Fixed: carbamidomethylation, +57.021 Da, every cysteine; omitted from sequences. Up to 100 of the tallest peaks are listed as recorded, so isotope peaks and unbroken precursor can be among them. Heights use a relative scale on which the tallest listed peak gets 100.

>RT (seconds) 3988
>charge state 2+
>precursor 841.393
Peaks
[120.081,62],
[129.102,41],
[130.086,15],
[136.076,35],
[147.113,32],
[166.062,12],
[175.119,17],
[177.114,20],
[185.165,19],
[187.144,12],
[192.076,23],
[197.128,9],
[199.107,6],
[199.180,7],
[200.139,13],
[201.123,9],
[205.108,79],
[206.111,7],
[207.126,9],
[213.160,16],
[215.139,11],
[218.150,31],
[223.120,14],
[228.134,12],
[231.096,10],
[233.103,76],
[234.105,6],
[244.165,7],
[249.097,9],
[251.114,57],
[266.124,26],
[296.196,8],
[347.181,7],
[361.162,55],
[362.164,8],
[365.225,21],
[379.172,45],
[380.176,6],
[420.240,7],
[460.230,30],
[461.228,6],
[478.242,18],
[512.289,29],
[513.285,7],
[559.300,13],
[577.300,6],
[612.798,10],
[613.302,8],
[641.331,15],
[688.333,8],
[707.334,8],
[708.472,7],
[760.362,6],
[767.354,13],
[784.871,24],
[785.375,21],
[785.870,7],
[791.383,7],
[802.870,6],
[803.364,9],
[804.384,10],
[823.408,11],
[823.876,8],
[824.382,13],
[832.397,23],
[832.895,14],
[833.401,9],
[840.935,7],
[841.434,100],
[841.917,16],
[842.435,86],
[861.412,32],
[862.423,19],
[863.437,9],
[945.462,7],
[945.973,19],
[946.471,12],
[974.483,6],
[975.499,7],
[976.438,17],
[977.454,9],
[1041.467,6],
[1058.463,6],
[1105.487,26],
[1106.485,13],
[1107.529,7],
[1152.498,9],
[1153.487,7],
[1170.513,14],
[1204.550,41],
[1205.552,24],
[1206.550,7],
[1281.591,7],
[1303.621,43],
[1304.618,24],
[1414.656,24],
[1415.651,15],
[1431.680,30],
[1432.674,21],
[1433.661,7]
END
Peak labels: 233.103 b2-H2O, 120.081 imm F, 251.114 b2, 361.162 b3-H2O, 379.172 b3, 1303.621 y11, 129.102 y1-H2O, 1204.550 y10, 136.076 imm Y, 861.412 y7, 147.113 y1, 218.150 y2, 1431.680 y12, 460.230 b4-H2O, 512.289 y4, 1105.487 y9, 266.124 internal HQ, 1304.618 y11 13C, 1414.656 y12-NH3, 784.871 y13++, 1205.552 y10 13C, 832.397 parent-H2O++, 785.375 y13++ 13C, 365.225 y3, 1432.674 y12 13C, 862.423 y7 13C, 478.242 b4, 976.438 y8, 130.086 y1-NH3, 641.331 y5, 1415.651 y12-NH3 13C, 1170.513 b10, 223.120 a2, 832.895 parent-H2O++ 13C, 200.139 y2-H2O, 559.300 b5-H2O, 1106.485 y9 13C, 228.134 internal QV, 804.384 y6, 201.123 y2-NH3, 833.401 parent-H2O++ 13C2, 1152.498 b10-H2O, 803.364 b7-H2O, 707.334 y12-H2O++, 362.164 b3-H2O 13C, 688.333 b6-H2O, 1153.487 b10-NH3, 1206.550 y10 13C2, 785.870 y13++ 13C2, 1041.467 b9, 234.105 b2-H2O 13C, 380.176 b3 13C, 577.300 b5
Interpretation: [Acetyl]-AHQVVEDGYEFFAK 85%
Intensity explained: 63% | Cleavages seen: 13 of 13 | Order not shown by the fragments: none

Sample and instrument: The sample comes from Mus musculus. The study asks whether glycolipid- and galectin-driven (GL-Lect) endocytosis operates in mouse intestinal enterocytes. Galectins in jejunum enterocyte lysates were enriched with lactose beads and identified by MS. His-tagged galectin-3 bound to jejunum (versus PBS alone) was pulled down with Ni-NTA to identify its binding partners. Sample conditions: strain: C57BL/6; material: jejunum enterocytes. Digested with trypsin. For these spectra the fragmentation method was HCD.